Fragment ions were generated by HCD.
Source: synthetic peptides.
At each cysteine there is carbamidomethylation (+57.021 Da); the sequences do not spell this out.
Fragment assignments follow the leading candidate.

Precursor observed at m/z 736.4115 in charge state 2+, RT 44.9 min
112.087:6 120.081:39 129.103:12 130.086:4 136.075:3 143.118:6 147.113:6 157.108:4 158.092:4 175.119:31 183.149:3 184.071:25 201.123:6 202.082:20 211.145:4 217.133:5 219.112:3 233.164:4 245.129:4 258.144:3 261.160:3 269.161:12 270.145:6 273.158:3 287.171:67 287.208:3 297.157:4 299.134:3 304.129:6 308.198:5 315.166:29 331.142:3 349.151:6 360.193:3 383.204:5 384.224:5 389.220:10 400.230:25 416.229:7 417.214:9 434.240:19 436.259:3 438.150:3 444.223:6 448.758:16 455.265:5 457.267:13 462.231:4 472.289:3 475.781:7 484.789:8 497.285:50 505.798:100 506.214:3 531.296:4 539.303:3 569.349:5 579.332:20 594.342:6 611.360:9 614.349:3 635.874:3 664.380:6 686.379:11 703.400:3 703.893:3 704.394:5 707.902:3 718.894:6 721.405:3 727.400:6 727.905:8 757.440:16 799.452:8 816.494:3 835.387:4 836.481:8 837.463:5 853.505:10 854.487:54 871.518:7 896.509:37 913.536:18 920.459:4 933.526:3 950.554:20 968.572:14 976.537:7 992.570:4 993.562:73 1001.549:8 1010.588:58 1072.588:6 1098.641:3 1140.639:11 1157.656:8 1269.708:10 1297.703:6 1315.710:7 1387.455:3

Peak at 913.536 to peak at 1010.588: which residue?
Peak-to-peak difference 97.052; matches proline (P), residue mass 97.053.

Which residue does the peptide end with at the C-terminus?
Arginine (R).

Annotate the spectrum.
175.119 y1; 400.230 y3; 703.400 y5; 913.536 y7; 457.267 y7^2+; 1010.588 y8; 505.798 y8^2+; 1157.656 y9; 579.332 y9^2+; 635.874 y10^2+; 664.380 y11^2+; 707.902 y12^2+; 202.082 b3; 315.166 b4; 462.231 b5; 1072.588 b10; 1297.703 b12; 157.108 y1-H2O; 158.092 y1-NH3; 383.204 y3-NH3; 539.303 y4-NH3; 686.379 y5-NH3; 799.452 y6-NH3; 896.509 y7-NH3; 448.758 y7-NH3^2+; 993.562 y8-NH3; 497.285 y8-NH3^2+; 1140.639 y9-NH3; 184.071 b3-H2O; 297.157 b4-H2O; 444.223 b5-H2O; 287.171 a4; 434.240 a5; 1269.708 a12; 727.400 p-H2O^2+; 727.905 p-NH3^2+; 183.149 PL-CO internal; 211.145 PL internal; 217.133 FP-CO internal; 233.164 LF-CO internal; 245.129 FP internal; 258.144 SGL internal; 261.160 LF internal; 308.198 PPL internal; 455.265 LFPP internal; 112.087 Imm-R-NH3; 120.081 Imm-F

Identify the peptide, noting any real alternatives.
GSGLFPPLFRPQR
Match confidence: very strong

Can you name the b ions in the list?
b3, b4, b5, b10 and b12.

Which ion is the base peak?
The ion at m/z 505.798 is y8^2+, corresponding to the last 8 residues (PPLFRPQR), charge 2+.